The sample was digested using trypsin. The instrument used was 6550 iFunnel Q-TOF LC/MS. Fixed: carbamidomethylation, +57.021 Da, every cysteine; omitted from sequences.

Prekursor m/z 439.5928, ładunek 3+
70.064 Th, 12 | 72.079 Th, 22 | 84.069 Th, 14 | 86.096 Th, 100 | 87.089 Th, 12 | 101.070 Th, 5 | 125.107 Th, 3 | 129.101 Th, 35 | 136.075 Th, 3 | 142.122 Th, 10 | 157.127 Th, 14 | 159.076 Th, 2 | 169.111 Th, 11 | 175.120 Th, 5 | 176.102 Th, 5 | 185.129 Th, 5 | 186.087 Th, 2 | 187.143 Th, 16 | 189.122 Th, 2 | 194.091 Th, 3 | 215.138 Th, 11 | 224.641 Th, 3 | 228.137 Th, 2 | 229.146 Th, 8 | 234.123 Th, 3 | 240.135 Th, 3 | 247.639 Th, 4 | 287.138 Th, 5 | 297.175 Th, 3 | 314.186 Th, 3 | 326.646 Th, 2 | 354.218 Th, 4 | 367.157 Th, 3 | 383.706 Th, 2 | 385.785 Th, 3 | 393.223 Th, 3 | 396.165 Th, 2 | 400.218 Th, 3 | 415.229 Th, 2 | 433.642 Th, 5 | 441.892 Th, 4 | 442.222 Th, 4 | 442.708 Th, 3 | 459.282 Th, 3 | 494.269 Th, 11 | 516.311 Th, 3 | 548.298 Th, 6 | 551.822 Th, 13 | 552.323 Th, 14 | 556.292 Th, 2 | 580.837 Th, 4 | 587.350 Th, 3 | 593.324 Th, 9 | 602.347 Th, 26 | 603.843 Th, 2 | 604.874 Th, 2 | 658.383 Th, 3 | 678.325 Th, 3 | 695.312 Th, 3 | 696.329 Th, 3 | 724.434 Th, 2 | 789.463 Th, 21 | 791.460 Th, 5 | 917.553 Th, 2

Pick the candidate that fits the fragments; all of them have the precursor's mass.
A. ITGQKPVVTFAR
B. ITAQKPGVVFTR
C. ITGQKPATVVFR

A
b and y ion matches: 13 for A, 5 for B and 8 for C.

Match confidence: 0.99
Peak annotations: immonium P at 70.064; immonium V at 72.079; immonium L/I at 86.096; immonium Q at 101.070; int(TG) at 159.076; y1 at 175.120; int(GQ) at 186.087; a2 at 187.143; b2 at 215.138; y4^2+ at 247.639; y5^2+ at 297.175; y3 at 393.223; b4 at 400.218; int(TGQK) at 415.229; y8^2+ at 459.282; y4 at 494.269; y10^2+ at 551.822; y10^2+ 13C at 552.323; y11^2+ at 602.347; b7 at 724.434; y7 at 789.463; y8 at 917.553